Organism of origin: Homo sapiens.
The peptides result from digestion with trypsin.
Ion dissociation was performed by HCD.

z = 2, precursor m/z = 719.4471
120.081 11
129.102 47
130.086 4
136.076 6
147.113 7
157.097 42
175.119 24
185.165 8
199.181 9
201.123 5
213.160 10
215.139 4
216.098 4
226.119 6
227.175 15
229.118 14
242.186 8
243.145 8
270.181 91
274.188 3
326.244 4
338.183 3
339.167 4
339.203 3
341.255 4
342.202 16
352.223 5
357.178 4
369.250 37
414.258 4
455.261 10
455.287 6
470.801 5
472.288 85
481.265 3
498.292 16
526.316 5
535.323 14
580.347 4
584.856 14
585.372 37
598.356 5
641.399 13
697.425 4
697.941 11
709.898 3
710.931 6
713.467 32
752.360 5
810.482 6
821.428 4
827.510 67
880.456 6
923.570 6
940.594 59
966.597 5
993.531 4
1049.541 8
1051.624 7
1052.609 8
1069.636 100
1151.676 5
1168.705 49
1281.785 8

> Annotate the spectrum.
- y1 +R, 175.119
- y2 +V, 274.188
- y4 +PT, 472.288
- y5 +I, 585.372
- y6 +K, 713.467
- y7 +N, 827.510
- y7++, 414.258
- y8 +L, 940.594
- y8++, 470.801
- y9 +E, 1069.636
- y9++, 535.323
- y10 +V, 1168.705
- y10++, 584.856
- y11 +L, 1281.785
- y11++, 641.399
- b1 +[Carbamyl]-L, 157.097
- b2 +L, 270.181
- b3 +V, 369.250
- b4 +E, 498.292
- b8, 966.597
- y4-NH3, 455.261
- y7-NH3, 810.482
- y8-NH3, 923.570
- y9-H2O, 1051.624
- y9-NH3, 1052.609
- y9-H2O++, 526.316
- y10-NH3, 1151.676
- a1, 129.102
- a2, 242.186
- a3, 341.255
- precursor-NH3++, 710.931
- internal-LV-CO, 185.165
- internal-TV, 201.123
- internal-LV, 213.160
- internal-VE, 229.118
- internal-NK, 243.145
- internal-ELN-H2O, 339.167
- internal-LVE, 342.202
- internal-ELN, 357.178
- internal-LVEL, 455.287

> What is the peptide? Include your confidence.
[Carbamyl]-LLVELNKIPTVR (very high, 99%)

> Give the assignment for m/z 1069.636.
The signal at m/z 1069.636 corresponds to y9, namely the last 9 residues (ELNKIPTVR), charge 1+.

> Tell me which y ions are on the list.
y1, y2, y4, y5, y6, y7, y8, y9, y10 and y11.

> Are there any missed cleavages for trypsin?
1 in total, after K7.

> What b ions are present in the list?
b1, b2, b3, b4 and b8.